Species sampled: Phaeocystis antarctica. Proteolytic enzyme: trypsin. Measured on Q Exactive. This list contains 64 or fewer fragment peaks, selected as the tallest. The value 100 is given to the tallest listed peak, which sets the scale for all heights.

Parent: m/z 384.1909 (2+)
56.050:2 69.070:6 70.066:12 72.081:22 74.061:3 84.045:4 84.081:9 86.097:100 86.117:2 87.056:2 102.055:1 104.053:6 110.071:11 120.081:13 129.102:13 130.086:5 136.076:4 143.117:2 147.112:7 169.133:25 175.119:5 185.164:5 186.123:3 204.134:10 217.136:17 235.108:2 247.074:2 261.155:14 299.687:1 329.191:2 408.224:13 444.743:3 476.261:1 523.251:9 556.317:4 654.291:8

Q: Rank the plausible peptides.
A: IMDFGGK [near certain, 99%]

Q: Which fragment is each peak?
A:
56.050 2 unknown
69.070 6 unknown
70.066 12 unknown
72.081 22 unknown
74.061 3 unknown
84.045 4 unknown
84.081 9 imm K-17
86.097 100 imm L/I
86.117 2 unknown
87.056 2 unknown
102.055 1 unknown
104.053 6 imm M
110.071 11 unknown
120.081 13 imm F
129.102 13 y1-18
130.086 5 y1-17
136.076 4 unknown
143.117 2 unknown
147.112 7 y1
169.133 25 unknown
175.119 5 unknown
185.164 5 unknown
186.123 3 y2-18
204.134 10 y2
217.136 17 a2
235.108 2 unknown
247.074 2 MD internal
261.155 14 y3
299.687 1 unknown
329.191 2 unknown
408.224 13 y4
444.743 3 unknown
476.261 1 unknown
523.251 9 y5
556.317 4 unknown
654.291 8 y6

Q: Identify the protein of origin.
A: ATP synthase subunit alpha (PANT1444_LOCUS12578, A0A7S0HS29), residues 67 to 73.

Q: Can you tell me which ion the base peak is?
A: It is imm L/I at m/z 86.097: the immonium ion of leucine or isoleucine.

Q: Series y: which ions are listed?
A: y1, y2, y3, y4, y5 and y6.